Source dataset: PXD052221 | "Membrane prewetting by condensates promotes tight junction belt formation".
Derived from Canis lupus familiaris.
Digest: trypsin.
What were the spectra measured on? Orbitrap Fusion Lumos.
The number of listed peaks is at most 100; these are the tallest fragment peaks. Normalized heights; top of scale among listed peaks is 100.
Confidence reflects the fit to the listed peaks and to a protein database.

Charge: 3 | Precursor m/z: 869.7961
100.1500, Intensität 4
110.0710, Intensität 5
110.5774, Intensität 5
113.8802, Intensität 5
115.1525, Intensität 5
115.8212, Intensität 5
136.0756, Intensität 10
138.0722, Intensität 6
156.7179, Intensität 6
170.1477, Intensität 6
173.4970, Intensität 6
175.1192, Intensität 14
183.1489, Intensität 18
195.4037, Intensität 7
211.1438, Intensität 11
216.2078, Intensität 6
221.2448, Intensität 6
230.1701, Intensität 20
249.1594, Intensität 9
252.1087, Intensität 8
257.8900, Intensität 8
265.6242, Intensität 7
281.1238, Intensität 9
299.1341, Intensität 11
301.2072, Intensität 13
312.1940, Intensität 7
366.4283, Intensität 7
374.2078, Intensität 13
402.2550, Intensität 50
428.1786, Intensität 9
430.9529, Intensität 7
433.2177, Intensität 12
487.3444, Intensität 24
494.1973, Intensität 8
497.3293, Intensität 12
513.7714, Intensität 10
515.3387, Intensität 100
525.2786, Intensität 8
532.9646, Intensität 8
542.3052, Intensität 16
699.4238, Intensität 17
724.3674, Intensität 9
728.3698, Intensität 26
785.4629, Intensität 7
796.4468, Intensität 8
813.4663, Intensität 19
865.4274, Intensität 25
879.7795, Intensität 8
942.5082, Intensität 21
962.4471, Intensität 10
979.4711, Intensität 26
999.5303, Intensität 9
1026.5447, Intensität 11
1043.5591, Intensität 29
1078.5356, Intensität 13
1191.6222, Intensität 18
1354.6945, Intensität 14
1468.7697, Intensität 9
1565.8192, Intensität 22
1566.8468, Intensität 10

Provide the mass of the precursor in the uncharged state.
With 1.00728 as the proton mass, (m/z − 1.00728) × 3 = 2606.366 Da.

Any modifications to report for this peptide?
Yes. What should be reported: a TMT 6/10/11-plex tag on the N-terminus.

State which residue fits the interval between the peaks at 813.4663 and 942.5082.
Spacing 129.0419 -> glutamate (E), residue mass 129.0426.

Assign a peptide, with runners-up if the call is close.
[TMT6plex]-ATIPSNETPLYLVNHGENGPVR
Probability correct: 99%

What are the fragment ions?
mz,ion
110.0710,imm H
136.0756,imm Y
175.1192,y1
183.1489,internal IP-CO
211.1438,internal IP
230.1701,intact tag
252.1087,internal NH
281.1238,internal PSN-H2O
299.1341,internal PSN
301.2072,b1
312.1940,internal TIP
374.2078,internal PLY
402.2550,b2
428.1786,internal PSNE
433.2177,y8 2+
487.3444,a3
497.3293,b3-H2O
515.3387,b3
525.2786,y5-NH3
542.3052,y5
699.4238,b5
728.3698,y7
796.4468,b6-NH3
813.4663,b6
865.4274,y8
942.5082,b7
962.4471,y9-NH3
979.4711,y9
1043.5591,b8
1078.5356,y10
1191.6222,y11
1354.6945,y12

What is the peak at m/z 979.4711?
It is y9 at m/z 979.4711: the last 9 residues (NHGENGPVR), charge 1+.

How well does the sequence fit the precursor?
The m/z calculates to 869.7958, so the error is +0.4 ppm.

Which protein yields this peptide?
SEC24 homolog D, COPII coat complex component (SEC24D, A0A8C0TVC4), residues 343 to 364.